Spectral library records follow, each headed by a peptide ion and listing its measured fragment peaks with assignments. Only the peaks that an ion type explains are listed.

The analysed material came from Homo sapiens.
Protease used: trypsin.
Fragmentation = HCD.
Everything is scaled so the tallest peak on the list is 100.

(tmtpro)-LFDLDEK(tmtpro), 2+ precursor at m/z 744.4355
  120.0807,4 <immonium F>
  305.2149,51 <tag ion>
  390.3043,35 <a1>
  418.2989,73 <b1>
  451.3203,45 <y1>
  491.2124,3 <internal FDLD>
  537.3727,6 <a2>
  562.3521,10 <y2-H2O>
  565.3666,25 <b2>
  580.3625,71 <y2>
  680.3936,100 <b3>
  695.3897,31 <y3>
  765.4807,6 <a4>
  793.4776,24 <b4>
  808.4730,52 <y4>
  908.5048,66 <b5>
  923.4992,25 <y5>
  1009.5555,6 <a6>
  1037.5461,28 <b6>
  1052.5566,3 <y6-H2O>
  1070.5674,38 <y6>
Assignment confidence: confident

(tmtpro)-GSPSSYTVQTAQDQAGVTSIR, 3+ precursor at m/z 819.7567
  136.0754,100 <immonium Y>
  173.1281,13 <internal TV-CO>
  175.1187,44 <y1>
  201.1235,9 <internal TV>
  212.1028,14 <internal QT-H2O>
  228.1338,8 <internal VQ>
  230.1131,9 <internal QT>
  244.0924,8 <internal QD>
  305.2147,10 <tag ion>
  375.2345,18 <y3>
  449.2690,41 <b2>
  476.2820,39 <y4>
  615.3428,16 <b4-H2O>
  632.3708,46 <y6>
  633.3542,49 <b4>
  702.3745,48 <b5-H2O>
  703.4103,34 <y7>
  720.3849,80 <b5>
  814.4402,13 <y8-NH3>
  831.4659,67 <y8>
  855.4556,15 <a6>
  883.4486,44 <b6>
  946.4929,46 <y9>
  966.4852,56 <b7-H2O>
  984.4958,52 <b7>
  1057.5269,14 <y10-NH3>
  1065.5540,16 <b8-H2O>
  1074.5496,56 <y10>
  1083.5657,28 <b8>
  1145.5880,50 <y11>
  1211.6208,13 <b9>
  1246.6349,52 <y12>
  1356.6862,10 <y13-H2O>
  1357.6697,20 <y13-NH3>
  1374.6945,29 <y13>
Assignment confidence: confident

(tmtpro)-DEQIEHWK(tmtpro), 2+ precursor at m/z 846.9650
  110.0713,23 <immonium H>
  267.1082,4 <internal EH>
  296.1497,4 <internal HW-CO>
  305.2147,19 <tag ion>
  324.1448,4 <internal HW>
  420.2419,34 <b1>
  451.3206,70 <y1>
  521.2913,7 <a2>
  528.7665,4 <b6^2>
  549.2843,26 <b2>
  637.3992,87 <y2>
  649.3493,14 <a3>
  677.3424,68 <b3>
  762.4323,18 <a4>
  774.4575,76 <y3>
  790.4260,43 <b4>
  837.9586,5 <precursor-H2O^2>
  838.4577,7 <precursor-NH3^2>
  885.4880,8 <y4-H2O>
  891.4745,13 <a5>
  903.4998,30 <y4>
  919.4685,100 <b5>
  1016.5826,12 <y5>
  1028.5316,25 <a6>
  1056.5267,59 <b6>
  1127.6147,4 <y6-NH3>
  1144.6450,7 <y6>
  1214.6080,15 <a7>
  1242.6060,15 <b7>
  1273.6840,14 <y7>
Assignment confidence: confident

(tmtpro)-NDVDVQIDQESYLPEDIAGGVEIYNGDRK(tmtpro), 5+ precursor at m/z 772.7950
  136.0756,39 <immonium Y>
  199.1076,10 <internal PE-CO>
  227.1026,14 <internal PE>
  244.0925,13 <internal DQ>
  305.2150,11 <tag ion>
  342.1293,54 <internal PED>
  451.3214,57 <y1>
  455.2140,15 <internal LPED>
  486.2184,9 <internal IDQE>
  534.2843,25 <b2>
  583.2700,20 <internal PEDIAG>
  585.3339,15 <y7^2>
  633.3517,19 <b3>
  649.8550,26 <y8^2>
  727.9005,23 <y10^2>
  728.4026,23 <y10^2 M+1>
  748.3798,100 <b4>
  756.4111,79 <y11^2>
  791.9288,65 <y12^2>
  847.4485,43 <b5>
  905.9830,16 <y14^2>
  975.5064,51 <b6>
  1019.0320,38 <y16^2>
  1088.5895,20 <b7>
  1203.6223,10 <b8>
Assignment confidence: confident

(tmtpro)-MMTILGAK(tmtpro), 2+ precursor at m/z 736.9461
  305.2148,49 <tag ion>
  408.2603,13 <a1>
  436.2555,42 <b1>
  451.3199,100 <y1>
  522.3574,16 <y2>
  567.2955,22 <b2>
  579.3794,43 <y3>
  668.3413,41 <b3>
  692.4631,34 <y4>
  753.4288,10 <a4>
  763.4142,7 <b4-H2O>
  781.4294,40 <b4>
  805.5477,11 <y5>
  806.5479,11 <y5 M+1>
  894.5094,18 <b5>
  951.5372,9 <b6>
Assignment confidence: confident

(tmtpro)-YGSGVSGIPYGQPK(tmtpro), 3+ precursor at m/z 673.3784
  136.0754,18 <immonium Y>
  274.6902,10 <y2^2>
  305.2158,16 <tag ion>
  318.1439,14 <internal PYG>
  446.2026,12 <internal PYGQ>
  451.3211,27 <y1>
  468.2802,11 <b1>
  548.3738,100 <y2>
  612.3333,8 <b3>
  659.4029,5 <y3-NH3>
  667.3743,17 <precursor-H2O^3>
  669.3523,33 <b4>
  733.4536,15 <y4>
  740.4272,5 <a5>
  768.4236,14 <b5>
  855.4525,12 <b6>
  894.4628,11 <b7-H2O>
  896.5231,5 <y5>
  912.4747,53 <b7>
  993.5717,12 <y6>
  994.5699,12 <y6 M+1>
  997.5645,10 <a8>
  998.5681,10 <a8 M+1>
  1025.5574,12 <b8>
  1026.5613,13 <b8 M+1>
Assignment confidence: confident